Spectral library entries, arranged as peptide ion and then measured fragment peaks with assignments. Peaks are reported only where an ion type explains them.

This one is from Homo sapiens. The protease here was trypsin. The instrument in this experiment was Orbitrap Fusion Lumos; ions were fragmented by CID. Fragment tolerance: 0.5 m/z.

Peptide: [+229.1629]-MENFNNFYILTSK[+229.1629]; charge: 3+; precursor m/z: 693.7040
376.30	65	y1
377.29	15	y1 13C
463.30	59	y2
464.28	16	y2 13C
490.46	10	b6++
563.73	24	b7++
564.37	100	y3
565.38	22	y3 13C
645.22	22	b8++
659.44	9	y4-H2O
677.47	28	y4
678.44	13	y4 13C
701.80	19	b9++
758.28	17	b10++
772.52	7	y5-H2O
790.53	8	y5
808.85	12	b11++
852.77	22	b12++
979.45	5	b6
1126.59	8	b7
1289.59	7	b8
Est. probability: 0.99

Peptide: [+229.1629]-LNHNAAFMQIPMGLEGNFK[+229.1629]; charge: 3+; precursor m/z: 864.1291
376.30	8	y1
425.91	6	b6++
499.53	12	b7++
565.05	9	b8++
611.61	52	y9++
629.12	100	b9++
668.14	7	y10++
685.62	92	b10++
694.46	14	y4
695.48	6	y4 13C
788.45	6	y12-H2O++
799.71	7	b12++
823.43	11	y5
824.47	4	y5 13C
850.38	5	b6
949.48	17	b15++
993.54	5	y7
1034.82	7	b17++
1221.67	60	y9
1222.65	57	y9 13C
1369.67	17	b10
Est. probability: 0.99